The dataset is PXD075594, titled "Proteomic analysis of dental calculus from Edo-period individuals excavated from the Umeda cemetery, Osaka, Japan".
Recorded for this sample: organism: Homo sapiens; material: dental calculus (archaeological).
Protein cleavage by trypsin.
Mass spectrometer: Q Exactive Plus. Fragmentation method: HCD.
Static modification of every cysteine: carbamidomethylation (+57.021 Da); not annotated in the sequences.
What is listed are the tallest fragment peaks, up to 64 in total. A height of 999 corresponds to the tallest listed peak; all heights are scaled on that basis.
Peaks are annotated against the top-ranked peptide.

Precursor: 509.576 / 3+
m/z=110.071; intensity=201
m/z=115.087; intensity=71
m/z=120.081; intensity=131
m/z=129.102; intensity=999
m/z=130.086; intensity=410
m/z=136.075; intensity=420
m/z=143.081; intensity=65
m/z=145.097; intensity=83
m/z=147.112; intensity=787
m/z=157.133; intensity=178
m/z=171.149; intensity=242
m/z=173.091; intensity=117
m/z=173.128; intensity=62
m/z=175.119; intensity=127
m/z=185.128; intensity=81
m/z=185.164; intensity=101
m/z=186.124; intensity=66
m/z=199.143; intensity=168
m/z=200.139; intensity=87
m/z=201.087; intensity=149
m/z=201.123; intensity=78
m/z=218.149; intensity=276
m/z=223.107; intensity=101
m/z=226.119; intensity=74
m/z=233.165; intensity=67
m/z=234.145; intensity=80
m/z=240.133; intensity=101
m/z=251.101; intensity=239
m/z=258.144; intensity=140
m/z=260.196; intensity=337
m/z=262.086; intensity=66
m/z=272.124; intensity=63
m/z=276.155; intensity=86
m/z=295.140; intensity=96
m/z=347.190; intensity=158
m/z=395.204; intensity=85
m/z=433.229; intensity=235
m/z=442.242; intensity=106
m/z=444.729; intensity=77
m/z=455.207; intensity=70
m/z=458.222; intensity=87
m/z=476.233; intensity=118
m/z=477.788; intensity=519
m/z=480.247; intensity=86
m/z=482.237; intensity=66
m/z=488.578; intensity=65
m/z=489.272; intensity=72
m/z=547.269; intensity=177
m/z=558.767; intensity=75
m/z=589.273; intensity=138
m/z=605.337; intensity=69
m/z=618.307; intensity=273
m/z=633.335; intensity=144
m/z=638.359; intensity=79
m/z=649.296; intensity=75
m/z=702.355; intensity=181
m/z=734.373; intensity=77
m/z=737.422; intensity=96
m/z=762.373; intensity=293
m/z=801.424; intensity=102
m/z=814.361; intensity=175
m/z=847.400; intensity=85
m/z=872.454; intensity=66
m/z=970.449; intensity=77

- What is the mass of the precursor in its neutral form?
  1525.706 Da, from (m/z − 1.00728) × 3.

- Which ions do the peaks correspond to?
  y1 +K 147.112 | y2 +E 276.155 | y3 +A 347.190 | y4 +E 476.233 | y5 +A 547.269 | y6 +A 618.307 | b2 +LA 185.128 | b5 +RYE 633.335 | b6 +E 762.373 | b7^2 +M(ox) 455.207 | y1-H2O 129.102 | y1-NH3 130.086 | y2-H2O 258.144 | y4-H2O 458.222 | a2 157.133 | a5 605.337 | int(AAE) 272.124 | immonium Y 136.075

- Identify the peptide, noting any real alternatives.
  LARYEEM(ox)AAEAEK [99%]

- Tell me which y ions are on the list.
  y1, y2, y3, y4, y5 and y6.